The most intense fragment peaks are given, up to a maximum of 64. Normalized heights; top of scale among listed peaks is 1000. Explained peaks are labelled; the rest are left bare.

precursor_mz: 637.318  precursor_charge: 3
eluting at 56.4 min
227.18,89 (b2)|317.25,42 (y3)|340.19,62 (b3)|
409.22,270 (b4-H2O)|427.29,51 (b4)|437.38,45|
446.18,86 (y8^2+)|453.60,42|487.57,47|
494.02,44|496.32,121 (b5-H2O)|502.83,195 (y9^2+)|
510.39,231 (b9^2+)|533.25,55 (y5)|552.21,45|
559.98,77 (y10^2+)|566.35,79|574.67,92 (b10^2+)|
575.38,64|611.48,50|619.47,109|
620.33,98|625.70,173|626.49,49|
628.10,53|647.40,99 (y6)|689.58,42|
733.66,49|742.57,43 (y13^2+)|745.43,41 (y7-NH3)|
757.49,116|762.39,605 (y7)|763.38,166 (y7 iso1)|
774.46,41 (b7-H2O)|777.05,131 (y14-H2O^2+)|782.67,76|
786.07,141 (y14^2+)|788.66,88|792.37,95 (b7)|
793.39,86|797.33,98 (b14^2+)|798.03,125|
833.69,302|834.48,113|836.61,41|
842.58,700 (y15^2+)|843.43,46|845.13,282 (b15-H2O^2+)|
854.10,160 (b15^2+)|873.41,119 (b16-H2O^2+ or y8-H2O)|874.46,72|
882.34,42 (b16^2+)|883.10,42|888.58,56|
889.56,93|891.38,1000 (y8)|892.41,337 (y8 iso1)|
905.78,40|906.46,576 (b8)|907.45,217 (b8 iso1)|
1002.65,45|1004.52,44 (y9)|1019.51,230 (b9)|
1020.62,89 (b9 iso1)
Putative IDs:
1) LLLSSDYNIEDNDTLGK | 99%
PTMs: none | Elemental formula: C82H132N20O32 | Backbone bonds with an ion: 12 of 16 | Precursor neutral mass: 1908.932 Da | Residues whose order the peaks leave open: S5-Y7, D13-T14

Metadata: Proteolysis was carried out with trypsin. Spectra from LTQ Orbitrap Velos, fragmentation method CID. Fragment tolerance: 0.5 m/z.